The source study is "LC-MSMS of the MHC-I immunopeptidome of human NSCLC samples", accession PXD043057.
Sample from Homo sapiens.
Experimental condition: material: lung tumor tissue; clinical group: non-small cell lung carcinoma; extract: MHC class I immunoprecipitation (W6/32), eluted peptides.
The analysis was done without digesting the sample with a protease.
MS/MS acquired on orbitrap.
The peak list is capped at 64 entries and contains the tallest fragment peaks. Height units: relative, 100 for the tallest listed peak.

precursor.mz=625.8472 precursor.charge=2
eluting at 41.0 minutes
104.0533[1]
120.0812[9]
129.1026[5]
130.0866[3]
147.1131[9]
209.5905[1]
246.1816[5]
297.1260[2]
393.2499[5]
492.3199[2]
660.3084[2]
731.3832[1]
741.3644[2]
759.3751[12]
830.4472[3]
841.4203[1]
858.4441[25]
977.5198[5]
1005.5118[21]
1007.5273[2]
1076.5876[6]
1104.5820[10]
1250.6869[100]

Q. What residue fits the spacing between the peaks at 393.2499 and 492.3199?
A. A difference of 99.0700 is observed; it matches valine (V), residue mass 99.0684.

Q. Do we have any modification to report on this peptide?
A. No, none to report.

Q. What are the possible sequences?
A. SRNSNTVVFVK 99%

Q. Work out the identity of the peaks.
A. 147.1131 = y1, 246.1816 = y2, 393.2499 = y3, 492.3199 = y4, 660.3084 = b6, 759.3751 = b7, 858.4441 = b8, 1005.5118 = b9, 1104.5820 = b10, 129.1026 = y1-H2O, 130.0866 = y1-NH3, 741.3644 = b7-H2O, 841.4203 = b8-NH3, 731.3832 = a7, 830.4472 = a8, 977.5198 = a9, 1076.5876 = a10, 1250.6869 = p, 120.0812 = F immonium

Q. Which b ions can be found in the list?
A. b6, b7, b8, b9 and b10.